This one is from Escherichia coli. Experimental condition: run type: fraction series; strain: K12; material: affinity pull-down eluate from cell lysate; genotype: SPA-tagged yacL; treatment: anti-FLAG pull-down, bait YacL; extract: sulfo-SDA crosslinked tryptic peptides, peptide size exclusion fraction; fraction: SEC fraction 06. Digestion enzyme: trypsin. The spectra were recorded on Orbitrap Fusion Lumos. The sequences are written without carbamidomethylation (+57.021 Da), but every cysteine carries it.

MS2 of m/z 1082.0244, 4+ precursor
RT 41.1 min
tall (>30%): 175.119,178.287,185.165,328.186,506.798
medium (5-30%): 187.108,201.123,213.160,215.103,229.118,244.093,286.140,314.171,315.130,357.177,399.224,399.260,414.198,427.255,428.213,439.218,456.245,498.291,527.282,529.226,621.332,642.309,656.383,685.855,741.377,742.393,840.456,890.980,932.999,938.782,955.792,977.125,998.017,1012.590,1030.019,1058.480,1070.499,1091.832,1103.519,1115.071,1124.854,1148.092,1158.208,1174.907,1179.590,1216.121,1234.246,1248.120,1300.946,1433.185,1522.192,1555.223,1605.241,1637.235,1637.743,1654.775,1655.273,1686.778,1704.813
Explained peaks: 175.12 y_1 | 656.38 y_5 | 1012.59 y_8 | 506.80 y_8^2 | 621.33 y_11^2 | 685.86 y_12^2 | 742.39 y_13^2 | 840.46 y_15^2 | 890.98 y_16^2 | 1030.02 y_18^2 | 1115.07 y_20^2 | 1179.59 y_21^2 | 1248.12 y_22^2 | 1522.19 y_27^2 | 1637.24 y_29^2 | 1091.83 y_29^3 | 1686.78 y_30^2 | 1124.85 y_30^3 | 213.16 b_2 | 328.19 b_3 | 427.26 b_4 | 498.29 b_5 | 741.38 b_7 | 998.02 y_18-CH4SO^2 | 1216.12 y_22-CH4SO^2 | 1605.24 y_29-CH4SO^2 | 1654.78 b_15-H2O | 185.17 a_2 | 399.26 a_4 | 187.11 int. VD-CO | 201.12 int. VT | 215.10 int. VD | 229.12 int. DL | 244.09 int. QD | 286.14 int. DVA | 314.17 int. VDV | 315.13 int. AQD | 357.18 int. QDL | 399.22 int. VIEG | 414.20 int. DVAQ | 428.21 int. AQDL | 456.25 int. QDLV | 1637.74 y_29^2 M+1
Candidates, best first:
1) LVDVAQDLVVTEDDCGTHEGIMM[Oxidation]TPVIEGGDVKEPLRDR 55%
2) LVDVAQDLVVTEDDCGTHEGIM[Oxidation]MTPVIEGGDVKEPLRDR 45%
Source protein: DNA-directed RNA polymerase subunit beta' (rpoC, P0A8T8) | Position in protein: 800-838 | Organism: Escherichia coli | Precursor neutral mass: 4324.068 Da